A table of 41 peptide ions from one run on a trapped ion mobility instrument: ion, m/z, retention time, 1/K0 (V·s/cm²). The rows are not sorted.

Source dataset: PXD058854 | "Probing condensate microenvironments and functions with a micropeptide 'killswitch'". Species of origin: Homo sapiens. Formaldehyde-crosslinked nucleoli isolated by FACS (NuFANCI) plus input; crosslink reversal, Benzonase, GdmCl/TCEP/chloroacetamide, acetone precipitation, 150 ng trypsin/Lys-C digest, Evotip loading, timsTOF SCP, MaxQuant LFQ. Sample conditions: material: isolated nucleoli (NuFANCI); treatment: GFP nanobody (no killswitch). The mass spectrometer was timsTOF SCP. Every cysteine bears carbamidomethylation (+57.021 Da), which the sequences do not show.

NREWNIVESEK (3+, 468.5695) RT 23.3 min; 1/K0 = 0.713
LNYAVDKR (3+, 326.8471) RT 13.5 min; 1/K0 = 0.655
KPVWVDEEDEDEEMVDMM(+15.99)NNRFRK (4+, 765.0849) RT 41.3 min; 1/K0 = 0.929
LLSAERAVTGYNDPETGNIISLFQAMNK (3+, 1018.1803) RT 56.6 min; 1/K0 = 1.040
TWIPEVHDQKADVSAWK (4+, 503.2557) RT 34.2 min; 1/K0 = 0.844
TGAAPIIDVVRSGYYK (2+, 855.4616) RT 39.1 min; 1/K0 = 1.147
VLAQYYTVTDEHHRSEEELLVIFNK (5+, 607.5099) RT 44.0 min; 1/K0 = 0.816
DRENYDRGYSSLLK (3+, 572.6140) RT 25.2 min; 1/K0 = 0.820
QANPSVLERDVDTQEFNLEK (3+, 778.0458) RT 37.5 min; 1/K0 = 0.918
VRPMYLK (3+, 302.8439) RT 17.2 min; 1/K0 = 0.648
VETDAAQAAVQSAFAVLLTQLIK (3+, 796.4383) RT 64.8 min; 1/K0 = 1.058
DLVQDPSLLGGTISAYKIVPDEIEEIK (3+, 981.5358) RT 61.2 min; 1/K0 = 1.176
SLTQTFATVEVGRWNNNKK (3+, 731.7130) RT 35.7 min; 1/K0 = 0.972
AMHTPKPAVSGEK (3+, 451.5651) RT 12.0 min; 1/K0 = 0.803
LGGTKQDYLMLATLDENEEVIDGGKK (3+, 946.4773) RT 43.8 min; 1/K0 = 1.128
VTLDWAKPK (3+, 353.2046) RT 26.9 min; 1/K0 = 0.702
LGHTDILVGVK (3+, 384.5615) RT 28.1 min; 1/K0 = 0.690
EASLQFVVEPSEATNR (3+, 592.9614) RT 38.2 min; 1/K0 = 0.877
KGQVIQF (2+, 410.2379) RT 28.8 min; 1/K0 = 0.722
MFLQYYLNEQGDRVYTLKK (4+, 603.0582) RT 42.0 min; 1/K0 = 0.808
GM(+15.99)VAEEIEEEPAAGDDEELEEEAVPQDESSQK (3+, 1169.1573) RT 34.8 min; 1/K0 = 1.110
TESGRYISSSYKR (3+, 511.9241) RT 12.4 min; 1/K0 = 0.796
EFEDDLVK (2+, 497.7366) RT 26.9 min; 1/K0 = 0.840
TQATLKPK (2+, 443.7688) RT 10.9 min; 1/K0 = 0.796
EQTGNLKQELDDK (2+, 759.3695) RT 17.0 min; 1/K0 = 0.993
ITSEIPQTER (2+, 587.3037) RT 18.0 min; 1/K0 = 0.873
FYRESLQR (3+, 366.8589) RT 15.0 min; 1/K0 = 0.686
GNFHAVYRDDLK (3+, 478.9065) RT 18.3 min; 1/K0 = 0.763
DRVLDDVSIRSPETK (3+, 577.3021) RT 26.1 min; 1/K0 = 0.835
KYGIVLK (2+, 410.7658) RT 20.3 min; 1/K0 = 0.778
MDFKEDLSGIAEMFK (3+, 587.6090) RT 55.6 min; 1/K0 = 0.852
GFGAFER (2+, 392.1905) RT 24.2 min; 1/K0 = 0.742
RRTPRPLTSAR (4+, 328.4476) RT 10.8 min; 1/K0 = 0.678
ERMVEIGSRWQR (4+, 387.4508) RT 22.5 min; 1/K0 = 0.714
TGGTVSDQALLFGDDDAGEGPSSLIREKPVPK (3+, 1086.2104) RT 41.6 min; 1/K0 = 1.193
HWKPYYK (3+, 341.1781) RT 13.9 min; 1/K0 = 0.669
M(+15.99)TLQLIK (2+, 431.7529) RT 36.1 min; 1/K0 = 0.769
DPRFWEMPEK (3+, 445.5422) RT 33.9 min; 1/K0 = 0.743
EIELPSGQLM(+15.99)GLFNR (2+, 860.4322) RT 49.8 min; 1/K0 = 1.065
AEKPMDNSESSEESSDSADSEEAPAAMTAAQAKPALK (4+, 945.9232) RT 26.2 min; 1/K0 = 1.098
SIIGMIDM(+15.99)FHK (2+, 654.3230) RT 43.5 min; 1/K0 = 0.959